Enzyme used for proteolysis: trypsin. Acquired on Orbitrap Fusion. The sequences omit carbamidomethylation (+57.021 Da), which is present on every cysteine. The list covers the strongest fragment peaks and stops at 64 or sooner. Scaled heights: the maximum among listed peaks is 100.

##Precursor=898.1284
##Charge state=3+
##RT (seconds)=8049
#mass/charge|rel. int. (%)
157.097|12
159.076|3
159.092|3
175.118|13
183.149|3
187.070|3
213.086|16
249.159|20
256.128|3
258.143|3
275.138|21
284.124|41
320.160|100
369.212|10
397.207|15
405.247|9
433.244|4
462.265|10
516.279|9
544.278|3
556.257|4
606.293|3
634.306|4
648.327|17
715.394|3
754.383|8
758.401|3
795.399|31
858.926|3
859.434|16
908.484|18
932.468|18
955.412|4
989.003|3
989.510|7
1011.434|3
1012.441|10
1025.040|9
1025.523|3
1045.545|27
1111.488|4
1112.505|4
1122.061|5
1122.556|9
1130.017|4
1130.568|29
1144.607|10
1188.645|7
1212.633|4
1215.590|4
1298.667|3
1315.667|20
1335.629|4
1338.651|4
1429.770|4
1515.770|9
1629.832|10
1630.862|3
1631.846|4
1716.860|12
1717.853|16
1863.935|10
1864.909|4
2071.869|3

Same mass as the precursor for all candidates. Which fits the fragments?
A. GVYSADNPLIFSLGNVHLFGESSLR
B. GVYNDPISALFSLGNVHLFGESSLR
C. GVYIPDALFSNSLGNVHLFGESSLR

It is C, GVYIPDALFSNSLGNVHLFGESSLR.

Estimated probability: 99%
Assignments:
mz,ion
175.118,y1 +R
462.265,y4 +SSL
648.327,y6 +GE
795.399,y7 +F
908.484,y8 +L
1045.545,y9 +H
1144.607,y10 +V
1315.667,y12 +GN
758.401,y14^2+ +SL
1629.832,y15 +N
1716.860,y16 +S
858.926,y16^2+
1863.935,y17 +F
932.468,y17^2+
989.003,y18^2+ +L
1130.568,y21^2+ +PDA
157.097,b2 +GV
320.160,b3 +Y
433.244,b4 +I
1122.061,y21-NH3^2+
405.247,a4
159.076,int. DA-CO
187.070,int. DA
213.086,int. PD
258.143,int. SLG
284.124,int. PDA
397.207,int. IPDA
544.278,int. PDALF
989.510,y18^2+ isotope
1122.556,y21-NH3^2+ isotope
1717.853,y16 isotope